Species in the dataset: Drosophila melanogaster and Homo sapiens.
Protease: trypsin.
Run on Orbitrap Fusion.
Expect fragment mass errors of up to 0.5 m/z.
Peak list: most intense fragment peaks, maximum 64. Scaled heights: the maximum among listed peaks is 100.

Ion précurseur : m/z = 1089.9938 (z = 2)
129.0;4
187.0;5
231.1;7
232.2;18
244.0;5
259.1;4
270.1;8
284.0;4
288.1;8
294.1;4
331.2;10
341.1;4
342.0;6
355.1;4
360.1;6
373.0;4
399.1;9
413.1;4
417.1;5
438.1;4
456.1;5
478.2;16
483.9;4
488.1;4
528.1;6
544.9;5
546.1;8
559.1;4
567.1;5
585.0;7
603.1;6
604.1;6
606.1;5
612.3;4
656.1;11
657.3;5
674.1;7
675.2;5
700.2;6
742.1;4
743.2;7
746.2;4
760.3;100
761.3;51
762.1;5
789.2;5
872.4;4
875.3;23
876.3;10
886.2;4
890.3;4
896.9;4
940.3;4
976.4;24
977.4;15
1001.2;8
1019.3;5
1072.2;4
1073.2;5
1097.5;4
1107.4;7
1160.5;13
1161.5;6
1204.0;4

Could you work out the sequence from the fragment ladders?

The precursor has m/z 1089.9938 and charge 2+, which gives a neutral mass of 2177.973 Da.

Reading the y ions from the C-terminus, with water plus a proton (19.018) as the start:
y2 232.2: +213.2 = a gap that may be G + R, or N + V (this step gives no order)
y3 331.2: +99.0 = V
y4 478.2: +147.0 = F
y5 606.1: +127.9 = K/Q
y7 760.3: +154.2 = a gap that may be G + P (this step gives no order)
y8 875.3: +115.0 = D
y9 976.4: +101.1 = T
y11 1160.5: +184.1 = a gap that may be A + L/I, or P + S (this step gives no order)
Going from the last y ion to the whole peptide (MH+): 1018.5 = a gap (residues unknown)

b series, N-terminal end first, starting from the mass of a proton (1.007):
b? 187.0: +186.0 = a gap that may be W, or A + D, or E + G, or S + V (this step gives no order)
b? 288.1: +101.1 = T
b? 417.1: +129.0 = E
b? 546.1: +129.0 = E
b? 603.1: +57.0 = G
b? 674.1: +71.0 = A
b? 789.2: +115.1 = D
b? 890.3: +101.1 = T
b? 1019.3: +129.0 = E

These steps get as far as [gap 186.0]TEEGADTE[gap 184.1]TD[gap 154.2](K/Q)FV[gap 213.2], leaving the gaps open.

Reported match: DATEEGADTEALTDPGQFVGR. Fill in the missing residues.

DA weighs 186.064, for the gap of 186.0.
AL weighs 184.121, for the gap of 184.1.
PG weighs 154.074, for the gap of 154.2.
GR weighs 213.123, for the gap of 213.2.
Peptide mass: 2177.971 Da (calculated).

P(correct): 99%
Fragment ions:
* 232.2 = y2
* 331.2 = y3
* 478.2 = y4
* 606.1 = y5
* 760.3 = y7
* 875.3 = y8
* 976.4 = y9
* 1160.5 = y11
* 187.0 = b2
* 288.1 = b3
* 417.1 = b4
* 546.1 = b5
* 603.1 = b6
* 674.1 = b7
* 789.2 = b8
* 890.3 = b9
* 1019.3 = b10
* 270.1 = b3-H2O
* 399.1 = b4-H2O
* 528.1 = b5-H2O
* 656.1 = b7-H2O
* 872.4 = b9-H2O
* 1072.2 = b11-H2O
* 657.3 = b7-H2O isotope
* 761.3 = y7 isotope
* 876.3 = y8 isotope
* 977.4 = y9 isotope
* 1161.5 = y11 isotope